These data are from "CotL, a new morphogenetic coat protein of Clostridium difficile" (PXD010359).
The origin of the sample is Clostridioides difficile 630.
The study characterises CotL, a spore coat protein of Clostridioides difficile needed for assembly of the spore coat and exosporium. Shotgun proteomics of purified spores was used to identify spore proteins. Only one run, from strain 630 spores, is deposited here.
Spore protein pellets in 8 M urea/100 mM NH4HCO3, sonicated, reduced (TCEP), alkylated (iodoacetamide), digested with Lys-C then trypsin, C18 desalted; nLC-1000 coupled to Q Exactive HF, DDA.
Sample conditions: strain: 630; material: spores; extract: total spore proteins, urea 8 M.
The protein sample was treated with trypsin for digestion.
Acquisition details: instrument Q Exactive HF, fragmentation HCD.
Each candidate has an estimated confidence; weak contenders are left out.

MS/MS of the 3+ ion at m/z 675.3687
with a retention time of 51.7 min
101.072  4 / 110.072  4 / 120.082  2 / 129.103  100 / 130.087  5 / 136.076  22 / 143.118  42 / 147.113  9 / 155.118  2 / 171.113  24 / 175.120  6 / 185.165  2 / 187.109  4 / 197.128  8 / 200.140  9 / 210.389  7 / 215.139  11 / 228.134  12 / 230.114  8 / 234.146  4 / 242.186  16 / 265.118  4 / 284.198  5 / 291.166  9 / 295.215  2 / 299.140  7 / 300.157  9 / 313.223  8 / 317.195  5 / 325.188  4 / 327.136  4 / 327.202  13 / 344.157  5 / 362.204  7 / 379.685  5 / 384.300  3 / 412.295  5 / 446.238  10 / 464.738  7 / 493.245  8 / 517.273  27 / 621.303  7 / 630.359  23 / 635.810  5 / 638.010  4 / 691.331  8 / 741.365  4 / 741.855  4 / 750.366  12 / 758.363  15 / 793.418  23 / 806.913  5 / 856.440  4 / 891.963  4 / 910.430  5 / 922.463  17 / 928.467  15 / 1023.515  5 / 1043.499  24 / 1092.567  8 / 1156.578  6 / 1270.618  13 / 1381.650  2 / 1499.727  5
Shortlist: {"LKAVITQNIDGLHQMAGSK": "99%"}
Modified residues: none
Share of listed intensity explained: 51%
Bond coverage: 15 of 18
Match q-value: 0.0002
Organism: Clostridioides difficile
Order not fixed by the main ion series: L1-K2, T6-Q7, G11-L12
Explained peaks: 101.072 immonium Q, 110.072 immonium H, 129.103 y1-H2O, 130.087 y1-NH3, 147.113 y1, 234.146 y2, 242.186 b2, 284.198 internal AVI, 291.166 y3, 295.215 b3-H2O, 313.223 b3, 344.157 internal TQN, 362.204 y4, 379.685 y7(2+), 384.300 a4, 412.295 b4, 464.738 y9(2+), 493.245 y5, 621.303 y6, 635.810 y12(2+), 691.331 y13-NH3(2+), 741.365 y14-H2O(2+), 741.855 y14-NH3(2+), 750.366 y14(2+), 758.363 y7, 806.913 y15(2+), 856.440 y16(2+), 891.963 y17(2+), 928.467 y9, 1043.499 y10, 1156.578 y11, 1270.618 y12, 1381.650 y13-NH3, 1499.727 y14